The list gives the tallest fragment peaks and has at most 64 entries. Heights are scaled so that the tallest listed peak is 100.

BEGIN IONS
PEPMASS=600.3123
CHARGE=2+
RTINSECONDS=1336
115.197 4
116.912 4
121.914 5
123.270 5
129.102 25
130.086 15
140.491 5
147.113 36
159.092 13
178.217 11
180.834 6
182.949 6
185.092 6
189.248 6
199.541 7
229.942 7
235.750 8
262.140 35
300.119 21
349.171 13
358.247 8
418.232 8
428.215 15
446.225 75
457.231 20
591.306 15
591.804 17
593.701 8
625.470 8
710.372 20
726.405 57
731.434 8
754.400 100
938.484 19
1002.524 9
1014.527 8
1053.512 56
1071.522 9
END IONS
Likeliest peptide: WNRPTVPSDK
Estimated confidence: 0.99
PTMs: none
Monoisotopic mass: 1198.6095 Da
Mass error: +0.5 ppm
Bonds covered: 5 of 9
Protein match: VWFA domain-containing protein (Fjoh_2058, A5FI82)
Stretches of unproven order: W1-R3, P4-V6
Fragment matches: y1-H2O at 129.102, y1-NH3 at 130.086, y1 at 147.113, Imm-W at 159.092, int(PS) at 185.092, y2 at 262.140, int(PSD) at 300.119, y3 at 349.171, y4-H2O at 428.215, y4 at 446.225, b3 at 457.231, prec-H2O++ at 591.306, prec-NH3++ at 591.804, a6 at 726.405, b6 at 754.400, b8 at 938.484, b9 at 1053.512

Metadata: Origin (species): Flavobacterium johnsoniae UW101. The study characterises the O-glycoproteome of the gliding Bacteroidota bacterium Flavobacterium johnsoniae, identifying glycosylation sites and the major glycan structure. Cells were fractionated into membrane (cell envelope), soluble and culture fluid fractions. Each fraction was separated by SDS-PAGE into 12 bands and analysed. Sample conditions: strain: UW101; extract: SDS-PAGE gel bands, trypsin digest. Cleaved with trypsin. Instrument of acquisition: Orbitrap Fusion Lumos.